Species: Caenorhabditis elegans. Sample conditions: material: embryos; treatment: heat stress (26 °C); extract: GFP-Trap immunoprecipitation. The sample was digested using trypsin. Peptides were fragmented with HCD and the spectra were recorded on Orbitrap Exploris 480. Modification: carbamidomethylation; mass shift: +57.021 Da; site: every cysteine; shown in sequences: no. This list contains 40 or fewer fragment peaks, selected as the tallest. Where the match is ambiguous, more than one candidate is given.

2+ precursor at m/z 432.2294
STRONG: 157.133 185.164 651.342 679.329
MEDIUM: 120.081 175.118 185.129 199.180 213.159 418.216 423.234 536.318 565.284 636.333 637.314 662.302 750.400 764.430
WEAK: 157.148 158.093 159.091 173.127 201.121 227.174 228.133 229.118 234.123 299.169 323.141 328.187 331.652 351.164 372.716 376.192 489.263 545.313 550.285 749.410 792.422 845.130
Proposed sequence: ALNFGWR (very high)
Chemical formula: C41H58N12O9
Monoisotopic mass: 862.4450 Da
Error: -0.8 ppm
Bonds covered: 5 of 6
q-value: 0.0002
Source protein: Large ribosomal subunit protein mL43 (mrpl-34, O02220)
Protein positions: 19-25
Precursor neutral mass: 862.444 Da
Order not shown by the fragments: G5-W6
Peak annotations:
imm(F) 120.081
a2 157.133
y1-NH3 158.093
imm(W) 159.091
y1 175.118
b2 185.129
internal-LN 228.133
b3 299.169
y5-NH3 2+ 331.652
y3 418.216
y4 565.284
y5-NH3 662.302
y5 679.329
y6 792.422